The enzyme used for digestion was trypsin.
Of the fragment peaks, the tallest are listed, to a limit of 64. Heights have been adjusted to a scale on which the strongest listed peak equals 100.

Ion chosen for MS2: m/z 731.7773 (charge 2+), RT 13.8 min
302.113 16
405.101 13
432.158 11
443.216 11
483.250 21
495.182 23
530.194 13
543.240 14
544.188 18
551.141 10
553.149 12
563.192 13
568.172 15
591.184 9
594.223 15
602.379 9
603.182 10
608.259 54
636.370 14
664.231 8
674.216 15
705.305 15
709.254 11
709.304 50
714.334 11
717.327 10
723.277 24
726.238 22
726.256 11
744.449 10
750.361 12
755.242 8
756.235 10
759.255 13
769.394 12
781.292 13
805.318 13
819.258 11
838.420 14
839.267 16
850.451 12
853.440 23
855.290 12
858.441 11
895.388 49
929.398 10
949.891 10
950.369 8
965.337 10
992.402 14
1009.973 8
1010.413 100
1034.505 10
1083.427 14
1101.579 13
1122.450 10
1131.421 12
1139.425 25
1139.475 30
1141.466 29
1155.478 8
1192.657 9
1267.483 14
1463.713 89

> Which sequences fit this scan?
YC[+57.0215]EDWTIC[+57.0215]C[+57.0215]R (firm)

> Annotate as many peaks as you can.
1010.413 is y7 | 608.259 is y4 | 709.304 is y5 | 895.388 is y6 | 1139.475 is y8 | 723.277 is p-NH3++ | 495.182 is y3 | 568.172 is b4 | 992.402 is y7-H2O | 855.290 is b6 | 1122.450 is y8-NH3 | 591.184 is internal C[+57.0215]EDW | 950.369 is b7-H2O

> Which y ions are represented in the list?
y3, y4, y5, y6, y7 and y8.

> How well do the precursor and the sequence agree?
Using the theoretical m/z of 731.7810, one obtains an error of -5.1 ppm.

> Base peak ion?
The signal at m/z 1010.413 is annotated y7: the last 7 residues (DWTICCR), charge 1+.

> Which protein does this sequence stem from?
Beta-defensin 43 (Defb43, Q30KM9), residues 48 to 57.